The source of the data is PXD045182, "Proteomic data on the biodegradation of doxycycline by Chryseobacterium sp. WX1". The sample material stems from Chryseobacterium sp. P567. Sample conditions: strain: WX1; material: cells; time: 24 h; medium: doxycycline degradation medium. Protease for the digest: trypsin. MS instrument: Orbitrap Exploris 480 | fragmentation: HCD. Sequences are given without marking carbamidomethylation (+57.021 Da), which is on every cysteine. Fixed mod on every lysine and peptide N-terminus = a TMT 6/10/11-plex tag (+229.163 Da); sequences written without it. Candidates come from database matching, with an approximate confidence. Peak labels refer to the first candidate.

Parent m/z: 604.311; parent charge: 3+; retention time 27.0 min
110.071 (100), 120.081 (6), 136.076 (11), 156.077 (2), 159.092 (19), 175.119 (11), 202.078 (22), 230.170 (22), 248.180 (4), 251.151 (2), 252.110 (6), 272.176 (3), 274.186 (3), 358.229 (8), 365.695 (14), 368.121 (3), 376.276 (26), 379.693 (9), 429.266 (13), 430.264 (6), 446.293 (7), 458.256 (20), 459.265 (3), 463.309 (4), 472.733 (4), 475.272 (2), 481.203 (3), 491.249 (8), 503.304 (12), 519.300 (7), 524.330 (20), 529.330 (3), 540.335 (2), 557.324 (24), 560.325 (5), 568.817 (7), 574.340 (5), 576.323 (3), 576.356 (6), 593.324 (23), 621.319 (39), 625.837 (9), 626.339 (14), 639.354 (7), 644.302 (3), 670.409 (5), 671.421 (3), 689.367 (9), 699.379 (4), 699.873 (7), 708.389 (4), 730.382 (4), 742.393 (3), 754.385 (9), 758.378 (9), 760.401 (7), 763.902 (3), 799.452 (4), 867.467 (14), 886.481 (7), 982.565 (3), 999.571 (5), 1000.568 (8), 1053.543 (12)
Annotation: 110.071 = immonium H, 621.319 = b4, 593.324 = a4, 230.170 = tag ion, 524.330 = y4, 458.256 = b3, 159.092 = immonium W, 867.467 = y7, 1053.543 = y8, 175.119 = y1, 136.076 = immonium Y, 379.693 = b5^2+, 758.378 = b5, 754.385 = y6, 639.354 = y5, 430.264 = a3, 730.382 = a5, 472.733 = b6^2+, 481.203 = int(IDN(+0.98)H), 368.121 = int(DN(+0.98)H), 644.302 = b9^2+, 274.186 = y2, 251.151 = int(HL)
Call: GGNYHWIDN(+0.98)HLVR
Conf.: very high
Runners-up: none
Formula: C79[13C]4H120N23[15N]O22; Share of listed intensity explained: 55%; Neutral mass: 1809.911 Da; Order not fixed by the main ion series: G1-N3, H10-L11